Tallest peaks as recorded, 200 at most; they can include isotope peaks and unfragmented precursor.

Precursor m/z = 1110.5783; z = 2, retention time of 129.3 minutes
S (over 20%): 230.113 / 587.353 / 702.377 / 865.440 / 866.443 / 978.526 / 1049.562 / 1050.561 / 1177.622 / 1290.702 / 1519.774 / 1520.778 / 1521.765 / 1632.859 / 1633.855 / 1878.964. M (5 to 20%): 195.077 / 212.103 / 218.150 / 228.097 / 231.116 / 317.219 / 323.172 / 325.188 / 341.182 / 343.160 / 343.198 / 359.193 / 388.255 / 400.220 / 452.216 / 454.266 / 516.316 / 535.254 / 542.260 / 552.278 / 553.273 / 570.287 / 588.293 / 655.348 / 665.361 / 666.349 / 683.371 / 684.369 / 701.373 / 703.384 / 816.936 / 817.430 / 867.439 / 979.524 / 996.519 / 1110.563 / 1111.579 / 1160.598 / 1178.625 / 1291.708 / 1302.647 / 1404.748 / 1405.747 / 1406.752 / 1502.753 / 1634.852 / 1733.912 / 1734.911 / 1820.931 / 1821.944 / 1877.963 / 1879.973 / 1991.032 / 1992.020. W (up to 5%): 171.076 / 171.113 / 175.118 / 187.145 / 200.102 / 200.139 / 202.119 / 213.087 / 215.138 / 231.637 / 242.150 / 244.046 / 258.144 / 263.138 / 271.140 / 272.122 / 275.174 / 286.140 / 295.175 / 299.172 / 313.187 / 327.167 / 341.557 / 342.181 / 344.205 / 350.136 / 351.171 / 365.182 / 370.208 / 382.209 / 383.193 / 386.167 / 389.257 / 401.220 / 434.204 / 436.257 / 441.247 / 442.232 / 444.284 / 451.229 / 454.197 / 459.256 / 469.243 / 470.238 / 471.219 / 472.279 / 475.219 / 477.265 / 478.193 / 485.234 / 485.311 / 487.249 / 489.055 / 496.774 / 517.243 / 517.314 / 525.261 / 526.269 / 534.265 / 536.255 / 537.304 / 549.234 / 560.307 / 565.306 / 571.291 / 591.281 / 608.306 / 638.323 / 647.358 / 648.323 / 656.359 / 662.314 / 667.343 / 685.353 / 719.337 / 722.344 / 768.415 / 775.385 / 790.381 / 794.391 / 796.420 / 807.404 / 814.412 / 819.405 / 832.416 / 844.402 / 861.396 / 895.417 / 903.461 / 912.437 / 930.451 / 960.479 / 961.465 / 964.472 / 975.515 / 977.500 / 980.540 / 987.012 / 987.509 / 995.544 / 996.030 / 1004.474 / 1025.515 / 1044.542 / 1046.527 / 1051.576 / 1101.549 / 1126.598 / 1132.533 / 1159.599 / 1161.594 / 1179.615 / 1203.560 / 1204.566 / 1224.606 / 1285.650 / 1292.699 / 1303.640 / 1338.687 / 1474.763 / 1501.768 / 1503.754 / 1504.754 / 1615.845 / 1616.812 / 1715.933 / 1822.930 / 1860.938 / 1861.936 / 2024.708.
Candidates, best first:
- TQIGSTIN(deam)NLQAIYDAQAVAK [0.95]
PTMs: deamidation on N8; Theoretical neutral mass: 2219.1434 Da; Error: -0.6 ppm; Explained intensity: 73%; Cleavages seen: 18 of 20; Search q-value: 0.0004; Precursor neutral mass: 2219.142 Da
Fragment matches: [(171.113, "internal IG"), (187.145, "internal TI-CO"), (200.102, "internal QA"), (200.139, "y2-H2O"), (202.119, "a2"), (212.103, "b2-H2O"), (213.087, "b2-NH3"), (215.138, "internal TI"), (218.150, "y2"), (230.113, "b2"), (231.116, "b2 13C"), (242.150, "internal QI"), (258.144, "internal IGS"), (271.140, "internal AQA"), (299.172, "internal QIG"), (313.187, "internal LQA"), (317.219, "y3"), (325.188, "b3-H2O"), (343.160, "internal IN(deam)N"), (343.198, "b3"), (344.205, "b3 13C"), (350.136, "internal YDA"), (359.193, "internal IGST"), (370.208, "internal AQAV"), (382.209, "b4-H2O"), (383.193, "b4-NH3"), (386.167, "internal DAQA"), (388.255, "y4"), (389.257, "y4 13C"), (400.220, "b4"), (401.220, "b4 13C"), (459.256, "a5"), (469.243, "b5-H2O"), (471.219, "internal N(deam)NLQ"), (478.193, "internal YDAQ"), (487.249, "b5"), (516.316, "y5"), (560.307, "a6"), (570.287, "b6-H2O"), (571.291, "b6-H2O 13C"), (587.353, "y6"), (588.293, "b6"), (683.371, "b7-H2O"), (684.369, "b7-H2O 13C"), (685.353, "y7-NH3"), (702.377, "y7"), (703.384, "y7 13C"), (816.936, "y15++"), (865.440, "y8"), (866.443, "y8 13C"), (867.439, "y8 13C2"), (912.437, "b9-H2O"), (930.451, "b9"), (978.526, "y9"), (979.524, "y9 13C"), (987.012, "y19-H2O++"), (987.509, "y19-H2O++ 13C"), (996.030, "y19++"), (1025.515, "b10-H2O"), (1049.562, "y10"), (1050.561, "y10 13C"), (1159.599, "y11-H2O"), (1160.598, "y11-NH3"), (1161.594, "y11-NH3 13C"), (1177.622, "y11"), (1178.625, "y11 13C"), (1290.702, "y12"), (1291.708, "y12 13C"), (1338.687, "b13-NH3"), (1404.748, "y13"), (1405.747, "y13 13C"), (1406.752, "y13 13C2"), (1501.768, "b14-NH3"), (1502.753, "y14-NH3"), (1503.754, "y14-NH3 13C"), (1504.754, "y14-NH3 13C2"), (1519.774, "y14"), (1520.778, "y14 13C"), (1615.845, "y15-NH3"), (1632.859, "y15"), (1633.855, "y15 13C"), (1634.852, "y15 13C2"), (1733.912, "y16"), (1734.911, "y16 13C"), (1820.931, "y17"), (1821.944, "y17 13C"), (1860.938, "y18-NH3"), (1861.936, "y18-NH3 13C"), (1877.963, "y18"), (1878.964, "y18 13C"), (1879.973, "y18 13C2"), (1991.032, "y19"), (1992.020, "y19 13C")]

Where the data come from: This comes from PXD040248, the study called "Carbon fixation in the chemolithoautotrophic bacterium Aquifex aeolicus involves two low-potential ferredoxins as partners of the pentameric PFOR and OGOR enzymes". Taxon: Aquifex aeolicus. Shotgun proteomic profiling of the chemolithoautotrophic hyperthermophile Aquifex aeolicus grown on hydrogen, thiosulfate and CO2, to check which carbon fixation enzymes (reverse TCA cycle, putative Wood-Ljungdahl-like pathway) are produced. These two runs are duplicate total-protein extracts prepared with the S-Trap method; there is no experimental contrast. Sample conditions: strain: VF5; material: cells; medium: SME mineral medium with thiosulfate under H2/CO2; time: late exponential phase; extract: total protein extract (5% SDS), S-Trap digestion. Protein cleavage by trypsin. Spectra from Q Exactive, fragmentation method HCD.